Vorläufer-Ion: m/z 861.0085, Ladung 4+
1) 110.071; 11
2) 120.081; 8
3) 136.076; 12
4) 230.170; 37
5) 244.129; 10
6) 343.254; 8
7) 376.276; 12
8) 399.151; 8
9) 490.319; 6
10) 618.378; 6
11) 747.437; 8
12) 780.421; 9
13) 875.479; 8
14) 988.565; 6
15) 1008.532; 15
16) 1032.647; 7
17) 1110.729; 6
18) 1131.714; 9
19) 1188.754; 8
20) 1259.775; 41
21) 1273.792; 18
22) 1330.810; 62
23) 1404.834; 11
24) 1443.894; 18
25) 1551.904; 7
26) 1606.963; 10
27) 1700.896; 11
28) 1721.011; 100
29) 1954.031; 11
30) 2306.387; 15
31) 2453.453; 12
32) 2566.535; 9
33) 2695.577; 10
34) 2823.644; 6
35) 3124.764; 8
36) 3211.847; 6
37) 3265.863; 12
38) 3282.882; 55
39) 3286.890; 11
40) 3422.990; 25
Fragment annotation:
| m/z | ion |
|---|---|
| 1721.011 | parent²⁺ |
| 230.170 | tag ion |
| 2306.387 | b14 |
| 2453.453 | b15 |
| 376.276 | y1 |
| 2695.577 | b17 |
| 1606.963 | b10 |
| 2566.535 | b16 |
| 120.081 | immonium F |
| 875.479 | y5 |
| 1188.754 | b6 |
| 343.254 | b1 |
| 490.319 | y2 |
| 618.378 | y3 |
| 2823.644 | b18 |
| 988.565 | y6 |
Leading candidate: [TMT6plex]-LLNNK[TMT6plex]FASFIDK[TMT6plex]VQFLEQQNK[TMT6plex]
Estimated confidence: 0.99
Next best: none close
Mods: a TMT 6/10/11-plex tag on the N-terminus, a TMT 6/10/11-plex tag on K5, a TMT 6/10/11-plex tag on K12 and a TMT 6/10/11-plex tag on K21
Elemental formula: C148[13C]16H262N34[15N]4O41
Monoisotopic mass: 3440.0003 Da
Precursor mass error: +1.3 ppm
Matched intensity: 40%
Cleavages seen: 10 of 20
Taxon: Homo sapiens
Measured neutral mass: 3440.005 Da
Order taken from the database: L2-F6, A7-I10, D11-Q14

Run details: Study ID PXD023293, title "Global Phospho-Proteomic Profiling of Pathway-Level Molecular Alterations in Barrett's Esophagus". Sample origin: Homo sapiens. Sample conditions: material: esophageal biopsy; multiplexed: Barrett's esophagus, paired adjacent normal and non-Barrett's control biopsies. The proteins were cleaved with trypsin. Data acquired on Q Exactive HF-X. Fragment peaks have been charge-reduced to 1+ wherever their charge could be determined.